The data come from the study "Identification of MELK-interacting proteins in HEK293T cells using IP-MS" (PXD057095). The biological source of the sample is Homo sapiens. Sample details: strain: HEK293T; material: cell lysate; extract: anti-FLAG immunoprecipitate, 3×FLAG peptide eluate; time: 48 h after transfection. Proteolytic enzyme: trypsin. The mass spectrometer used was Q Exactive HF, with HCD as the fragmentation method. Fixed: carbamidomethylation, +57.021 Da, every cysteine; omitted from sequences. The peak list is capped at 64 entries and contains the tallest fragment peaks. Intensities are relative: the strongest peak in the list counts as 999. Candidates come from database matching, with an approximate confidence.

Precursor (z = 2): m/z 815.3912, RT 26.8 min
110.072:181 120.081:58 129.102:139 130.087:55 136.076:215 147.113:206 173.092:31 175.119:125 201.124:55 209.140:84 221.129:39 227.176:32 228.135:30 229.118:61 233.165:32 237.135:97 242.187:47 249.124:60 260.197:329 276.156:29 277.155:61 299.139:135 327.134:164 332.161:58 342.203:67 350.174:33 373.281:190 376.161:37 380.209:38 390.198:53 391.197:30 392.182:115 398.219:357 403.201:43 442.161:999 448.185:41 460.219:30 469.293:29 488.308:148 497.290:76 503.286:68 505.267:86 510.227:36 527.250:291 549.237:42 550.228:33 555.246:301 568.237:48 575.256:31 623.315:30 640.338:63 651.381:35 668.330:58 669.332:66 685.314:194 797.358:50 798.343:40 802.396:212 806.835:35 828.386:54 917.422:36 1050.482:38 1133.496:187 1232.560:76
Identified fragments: y1 (147.11), y2 (276.16), y3 (390.20), y4 (503.29), y7 (802.40), y8 (917.42), y10 (1133.50), y11 (1232.56), y12²⁺ (685.31), b3 (398.22), b4 (497.29), b7 (828.39), y1-H2O (129.10), y1-NH3 (130.09), b3-H2O (380.21), b10-H2O²⁺ (555.25), a2 (233.17), a4 (469.29), internal-PSDLN (527.25), immonium H (110.07), immonium F (120.08)
Candidate sequences:
- LFHVSEDPSDLNEK - 99%
PTMs: none
Molecular formula: C71H108N18O26
Precursor mass error: -0.2 ppm
Intensity explained: 40%
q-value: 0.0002
Observed mass: 1628.768 Da